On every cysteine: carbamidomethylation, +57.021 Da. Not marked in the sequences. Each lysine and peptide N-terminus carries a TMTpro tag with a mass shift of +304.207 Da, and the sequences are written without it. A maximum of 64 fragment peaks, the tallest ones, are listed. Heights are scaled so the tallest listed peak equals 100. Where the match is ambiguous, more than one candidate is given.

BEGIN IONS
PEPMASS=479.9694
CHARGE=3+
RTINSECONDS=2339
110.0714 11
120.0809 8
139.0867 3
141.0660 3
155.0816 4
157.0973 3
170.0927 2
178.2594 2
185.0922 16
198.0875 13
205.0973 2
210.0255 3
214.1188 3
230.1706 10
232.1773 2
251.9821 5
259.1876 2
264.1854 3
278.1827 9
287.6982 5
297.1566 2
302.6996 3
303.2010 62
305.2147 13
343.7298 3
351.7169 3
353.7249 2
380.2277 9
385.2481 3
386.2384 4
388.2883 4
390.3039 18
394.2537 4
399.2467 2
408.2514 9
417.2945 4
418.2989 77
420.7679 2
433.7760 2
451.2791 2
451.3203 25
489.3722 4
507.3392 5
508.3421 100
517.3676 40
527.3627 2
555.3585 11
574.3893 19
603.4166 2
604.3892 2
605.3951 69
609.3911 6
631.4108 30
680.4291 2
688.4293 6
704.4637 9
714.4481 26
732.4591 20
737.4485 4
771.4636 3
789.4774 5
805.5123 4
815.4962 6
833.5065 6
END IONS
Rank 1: LVGGTTPGK
Posterior probability: 0.99
Runners-up: none in contention
Modifications: only the fixed ones | Calculated monoisotopic mass: 1436.8848 Da | Error: +1.1 ppm | Explained intensity: 75% | Bonds covered: 8 of 8 | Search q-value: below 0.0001 | Protein: Succinate--CoA ligase [ADP/GDP-forming] subunit alpha, mitochondrial (Suclg1, Q9WUM5) | Position in protein: 82-90 | Measured neutral mass: 1436.886 Da | Order not shown by the fragments: none
Fragment annotation: 451.3203: y1, 508.3421: y2, 605.3951: y3, 303.2010: y3 2+, 353.7249: y4 2+, 418.2989: b1, 517.3676: b2, 574.3893: b3, 631.4108: b4, 732.4591: b5, 833.5065: b6, 688.4293: y4-H2O, 789.4774: y5-H2O, 714.4481: b5-H2O, 815.4962: b6-H2O, 390.3039: a1, 489.3722: a2, 603.4166: a4, 704.4637: a5, 805.5123: a6, 155.0816: int PG, 157.0973: int VG, 214.1188: int VGG, 305.2147: tag ion

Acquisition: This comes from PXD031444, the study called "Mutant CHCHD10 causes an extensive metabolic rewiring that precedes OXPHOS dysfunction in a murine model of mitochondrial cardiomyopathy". Taxonomy: Mus musculus. Recorded for this sample: material: heart. For digestion, trypsin was used. Spectra were recorded on Orbitrap Fusion Lumos using HCD fragmentation.